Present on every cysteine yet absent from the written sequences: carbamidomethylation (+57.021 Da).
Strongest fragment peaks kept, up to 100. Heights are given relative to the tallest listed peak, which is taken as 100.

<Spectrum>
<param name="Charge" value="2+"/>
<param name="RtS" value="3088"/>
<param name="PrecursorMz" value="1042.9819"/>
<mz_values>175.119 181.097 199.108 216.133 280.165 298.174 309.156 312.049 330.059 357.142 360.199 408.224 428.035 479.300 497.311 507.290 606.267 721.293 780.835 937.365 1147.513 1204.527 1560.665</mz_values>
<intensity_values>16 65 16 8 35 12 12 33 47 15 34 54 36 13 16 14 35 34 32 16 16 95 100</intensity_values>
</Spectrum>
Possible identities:
#1 AGVPTVPGSDGPLTDDMDANR (90%)
Modified residues: none
Chemical formula: C85H137N25O34S
Precursor error: +0.6 ppm
Cleavages seen: 8 of 20
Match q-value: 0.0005
Ion assignments:
175.119,y1 +R
360.199,y3 +AN
606.267,y5 +MD
721.293,y6 +D
937.365,y8 +TD
1147.513,y10 +PL
1204.527,y11 +G
1560.665,y15
780.835,y15²⁺
408.224,b5-H2O
507.290,b6-H2O
181.097,int. PT-H2O
199.108,int. PT
280.165,int. VPT-H2O
298.174,int. VPT
357.142,int. PGSD

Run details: Sample origin: Klebsiella pneumoniae. Experimental condition: extract: phosphopeptide enrichment. Digest: trypsin. Spectra were acquired on TripleTOF 5600.